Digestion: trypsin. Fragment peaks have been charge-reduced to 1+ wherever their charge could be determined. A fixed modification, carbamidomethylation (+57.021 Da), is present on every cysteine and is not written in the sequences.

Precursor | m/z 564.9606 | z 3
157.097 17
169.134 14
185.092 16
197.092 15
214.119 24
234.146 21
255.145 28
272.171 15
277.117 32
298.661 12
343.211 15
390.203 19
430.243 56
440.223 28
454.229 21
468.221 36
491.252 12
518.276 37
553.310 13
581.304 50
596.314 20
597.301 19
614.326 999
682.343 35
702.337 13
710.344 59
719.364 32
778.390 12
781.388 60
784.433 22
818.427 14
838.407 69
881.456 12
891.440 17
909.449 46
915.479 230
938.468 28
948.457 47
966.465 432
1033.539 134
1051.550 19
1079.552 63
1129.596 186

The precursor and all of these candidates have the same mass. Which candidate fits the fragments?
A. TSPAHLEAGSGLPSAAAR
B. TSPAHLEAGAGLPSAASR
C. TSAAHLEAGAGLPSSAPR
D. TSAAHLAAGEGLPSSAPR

C, namely TSAAHLEAGAGLPSSAPR.

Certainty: 0.99
Fragment annotation:
157.097 internal PS-CO
185.092 internal PS
255.145 y2-NH3
272.171 y2
298.661 y6-H2O++
343.211 y3
430.243 y4
440.223 a5
468.221 b5
553.310 a6
581.304 b6
596.314 y6-H2O
597.301 y6-NH3
614.326 y6
702.337 b16-H2O++
710.344 b7
781.388 b8
784.433 y8
838.407 b9
891.440 b10-H2O
909.449 b10
938.468 a11
948.457 b11-H2O
966.465 b11
1051.550 a12
1079.552 b12